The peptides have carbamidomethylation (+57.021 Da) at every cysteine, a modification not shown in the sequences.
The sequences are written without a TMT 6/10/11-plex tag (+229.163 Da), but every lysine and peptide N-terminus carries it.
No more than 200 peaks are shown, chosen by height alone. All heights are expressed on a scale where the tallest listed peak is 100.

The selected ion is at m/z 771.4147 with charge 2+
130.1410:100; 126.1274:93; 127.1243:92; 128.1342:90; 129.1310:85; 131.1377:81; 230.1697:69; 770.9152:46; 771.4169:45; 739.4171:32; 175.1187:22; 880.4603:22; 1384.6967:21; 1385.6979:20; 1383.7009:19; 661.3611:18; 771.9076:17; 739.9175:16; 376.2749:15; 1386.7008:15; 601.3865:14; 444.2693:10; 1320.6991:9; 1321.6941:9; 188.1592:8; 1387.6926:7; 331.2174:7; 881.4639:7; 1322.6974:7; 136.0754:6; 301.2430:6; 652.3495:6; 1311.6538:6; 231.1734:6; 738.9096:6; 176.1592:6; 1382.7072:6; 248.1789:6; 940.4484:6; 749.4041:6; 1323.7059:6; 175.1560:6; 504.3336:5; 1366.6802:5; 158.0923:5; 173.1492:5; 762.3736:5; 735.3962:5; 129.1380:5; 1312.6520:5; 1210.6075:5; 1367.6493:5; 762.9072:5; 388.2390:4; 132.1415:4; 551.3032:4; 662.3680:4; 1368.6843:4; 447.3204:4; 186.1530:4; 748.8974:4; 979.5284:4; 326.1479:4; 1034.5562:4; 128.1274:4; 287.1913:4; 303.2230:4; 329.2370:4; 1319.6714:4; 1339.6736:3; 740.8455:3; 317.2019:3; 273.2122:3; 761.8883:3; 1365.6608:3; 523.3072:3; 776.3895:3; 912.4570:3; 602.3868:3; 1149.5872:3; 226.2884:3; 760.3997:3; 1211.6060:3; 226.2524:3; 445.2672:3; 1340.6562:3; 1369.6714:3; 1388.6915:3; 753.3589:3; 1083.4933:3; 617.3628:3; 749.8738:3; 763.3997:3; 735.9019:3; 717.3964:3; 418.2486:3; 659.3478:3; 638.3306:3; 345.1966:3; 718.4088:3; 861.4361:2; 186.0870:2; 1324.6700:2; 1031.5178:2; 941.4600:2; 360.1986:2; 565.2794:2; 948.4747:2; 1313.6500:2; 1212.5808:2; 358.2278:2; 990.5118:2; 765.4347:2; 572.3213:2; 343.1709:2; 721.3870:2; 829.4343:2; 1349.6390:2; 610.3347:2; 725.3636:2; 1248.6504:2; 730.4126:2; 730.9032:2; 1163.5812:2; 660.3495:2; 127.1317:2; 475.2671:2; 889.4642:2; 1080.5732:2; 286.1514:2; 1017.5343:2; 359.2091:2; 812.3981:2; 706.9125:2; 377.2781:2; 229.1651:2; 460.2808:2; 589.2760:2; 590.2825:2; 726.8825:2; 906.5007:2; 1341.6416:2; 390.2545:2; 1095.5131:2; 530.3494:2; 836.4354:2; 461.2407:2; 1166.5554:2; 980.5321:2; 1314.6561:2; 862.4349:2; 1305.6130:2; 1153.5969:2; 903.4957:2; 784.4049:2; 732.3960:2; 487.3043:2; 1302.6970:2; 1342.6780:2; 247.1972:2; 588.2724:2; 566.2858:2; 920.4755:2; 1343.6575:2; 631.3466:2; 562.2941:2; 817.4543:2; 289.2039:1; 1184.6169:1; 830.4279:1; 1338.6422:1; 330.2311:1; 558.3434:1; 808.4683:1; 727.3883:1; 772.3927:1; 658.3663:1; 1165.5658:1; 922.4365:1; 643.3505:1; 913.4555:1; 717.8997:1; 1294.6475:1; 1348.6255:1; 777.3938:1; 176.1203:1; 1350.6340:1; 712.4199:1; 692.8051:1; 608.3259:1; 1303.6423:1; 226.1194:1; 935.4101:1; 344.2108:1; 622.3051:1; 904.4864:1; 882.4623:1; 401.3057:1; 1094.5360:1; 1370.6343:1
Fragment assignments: reporter ion at 126.1274, reporter ion at 127.1243, reporter ion at 127.1317, reporter ion at 128.1274, reporter ion at 128.1342, reporter ion at 129.1310, reporter ion at 129.1380, reporter ion at 130.1410, reporter ion at 131.1377, reporter ion iso1 at 132.1415, intact tag at 230.1697, intact tag iso1 at 231.1734, a1 at 301.2430, b1 at 329.2370, y1 at 376.2749, y1 iso1 at 377.2781, b2 at 444.2693, y2 at 447.3204, y3-CH4SO at 530.3494, b3 at 572.3213, b4 at 659.3478, b4 iso1 at 660.3495, parent-CH4SO^2 at 739.4171, parent-CH4SO^2 iso1 at 739.9175, b5 at 760.3997, parent-NH3^2 at 762.9072, parent^2 at 771.4169, b6 at 861.4361, b6 iso1 at 862.4349, y7-CH4SO at 906.5007, b7 at 948.4747, b8-CH4SO at 1031.5178, y8-CH4SO at 1034.5562, y8-H2O at 1080.5732, b8 at 1095.5131, y9-CH4SO at 1149.5872, b9 at 1166.5554
Peptide: VDQSTTSM[Oxidation]AK - 90%
Mods: oxidation on M8
Molecular formula: C58[13C]8H114N14[15N]2O23S
Monoisotopic mass: 1540.8173 Da
Mass error: -1.6 ppm
Intensity explained: 55%
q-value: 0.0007
Order not shown by the fragments: none

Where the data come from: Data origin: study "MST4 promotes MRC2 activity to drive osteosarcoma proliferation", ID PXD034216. Organism: Homo sapiens. The sample: strain: SaOS-2; material: osteosarcoma cells; tmt mix: MST4 overexpression and empty vector control, three replicates each. Protease used: trypsin. Instrument: Orbitrap Fusion, HCD.